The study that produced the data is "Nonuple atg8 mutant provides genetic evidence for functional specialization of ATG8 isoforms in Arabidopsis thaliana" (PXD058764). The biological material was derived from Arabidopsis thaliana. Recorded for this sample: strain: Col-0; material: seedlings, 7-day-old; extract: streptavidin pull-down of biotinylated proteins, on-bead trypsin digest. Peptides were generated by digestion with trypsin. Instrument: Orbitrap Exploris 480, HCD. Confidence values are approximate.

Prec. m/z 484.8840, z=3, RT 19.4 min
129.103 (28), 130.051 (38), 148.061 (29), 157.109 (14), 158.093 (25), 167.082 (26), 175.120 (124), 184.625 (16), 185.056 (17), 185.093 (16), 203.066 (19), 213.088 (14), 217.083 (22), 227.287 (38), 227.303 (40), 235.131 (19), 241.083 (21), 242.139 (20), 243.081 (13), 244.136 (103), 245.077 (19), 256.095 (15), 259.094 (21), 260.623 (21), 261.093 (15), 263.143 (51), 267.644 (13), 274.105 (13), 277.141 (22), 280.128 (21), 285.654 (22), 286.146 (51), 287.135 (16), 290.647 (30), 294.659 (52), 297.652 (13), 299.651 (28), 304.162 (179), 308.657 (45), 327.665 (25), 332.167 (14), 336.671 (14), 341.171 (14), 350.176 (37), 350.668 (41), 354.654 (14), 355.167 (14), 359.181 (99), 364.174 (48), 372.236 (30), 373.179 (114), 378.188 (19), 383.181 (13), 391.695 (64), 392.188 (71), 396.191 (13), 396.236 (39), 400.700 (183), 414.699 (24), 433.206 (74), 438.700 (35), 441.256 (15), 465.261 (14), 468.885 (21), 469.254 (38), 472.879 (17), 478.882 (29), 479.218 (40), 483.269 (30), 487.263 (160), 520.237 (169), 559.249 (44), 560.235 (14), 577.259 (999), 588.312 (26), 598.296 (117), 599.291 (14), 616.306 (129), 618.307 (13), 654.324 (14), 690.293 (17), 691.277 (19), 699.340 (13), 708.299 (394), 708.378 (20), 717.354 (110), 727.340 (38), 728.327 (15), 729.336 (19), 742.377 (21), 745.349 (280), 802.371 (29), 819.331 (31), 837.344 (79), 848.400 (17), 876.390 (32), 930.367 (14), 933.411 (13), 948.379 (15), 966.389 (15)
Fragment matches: 175.120 [y1 +R]; 304.162 [y2 +E]; 433.206 [y3 +E]; 520.237 [y4 +S]; 260.623 [y4++]; 577.259 [y5 +G]; 708.299 [y6 +M]; 354.654 [y6++]; 837.344 [y7 +E]; 966.389 [y8 +E]; 372.236 [b3 +RKS]; 487.263 [b4 +D]; 244.136 [b4++]; 616.306 [b5 +E]; 308.657 [b5++]; 745.349 [b6 +E]; 373.179 [b6++]; 876.390 [b7 +M]; 438.700 [b7++]; 933.411 [b8 +G]; 157.109 [y1-H2O]; 158.093 [y1-NH3]; 287.135 [y2-NH3]; 559.249 [y5-H2O]; 560.235 [y5-NH3]; 280.128 [y5-H2O++]; 690.293 [y6-H2O]; 691.277 [y6-NH3]; 819.331 [y7-H2O]; 948.379 [y8-H2O]; 469.254 [b4-H2O]; 235.131 [b4-H2O++]; 598.296 [b5-H2O]; 299.651 [b5-H2O++]; 727.340 [b6-H2O]; 728.327 [b6-NH3]; 364.174 [b6-H2O++]; 588.312 [a5]; 717.354 [a6]; 848.400 [a7]; 478.882 [p-H2O+++]; 185.056 [int. SD-H2O]; 203.066 [int. SD]; 217.083 [int. SE]; 241.083 [int. EE-H2O]; 243.081 [int. EM-H2O]; 245.077 [int. DE]; 256.095 [int. GSE-H2O]; 259.094 [int. EE]; 261.093 [int. EM]; 274.105 [int. GSE]; 479.218 [p-H2O+++ iso1]
Sequence: RKSDEEMGSEER
Estimated confidence: 0.99
Monoisotopic mass: 1451.6311 Da | Mass error: -0.6 ppm | Matched intensity: 73% | Bond coverage: 9 of 11 | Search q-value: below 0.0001 | Precursor neutral mass: 1451.630 Da